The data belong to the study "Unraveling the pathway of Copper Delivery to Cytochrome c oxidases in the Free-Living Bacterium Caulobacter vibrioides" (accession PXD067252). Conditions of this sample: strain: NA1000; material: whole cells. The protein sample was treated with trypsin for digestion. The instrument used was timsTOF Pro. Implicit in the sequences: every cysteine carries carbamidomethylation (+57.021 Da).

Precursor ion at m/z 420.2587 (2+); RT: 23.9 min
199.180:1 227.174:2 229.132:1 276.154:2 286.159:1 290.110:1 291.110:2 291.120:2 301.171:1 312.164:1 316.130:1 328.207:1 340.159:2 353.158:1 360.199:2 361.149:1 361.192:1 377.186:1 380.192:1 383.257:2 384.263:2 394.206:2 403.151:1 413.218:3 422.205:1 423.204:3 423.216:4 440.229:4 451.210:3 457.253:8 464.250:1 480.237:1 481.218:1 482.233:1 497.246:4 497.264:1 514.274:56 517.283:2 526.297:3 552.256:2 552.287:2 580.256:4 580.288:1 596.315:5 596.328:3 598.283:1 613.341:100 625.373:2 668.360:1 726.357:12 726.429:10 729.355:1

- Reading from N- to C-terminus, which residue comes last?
  R, arginine.

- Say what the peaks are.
  199.180 = a2+; 227.174 = b2+; 229.132 = y4++; 340.159 = internal-GPNA; 360.199 = y3+; 440.229 = y4-NH3+; 457.253 = y4+; 497.246 = y5-NH3+; 514.274 = y5+; 596.315 = y6-NH3+; 613.341 = y6+; 726.429 = y7+

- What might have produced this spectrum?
  LIVGPNAR [99%]

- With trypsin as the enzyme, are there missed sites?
  Zero missed sites.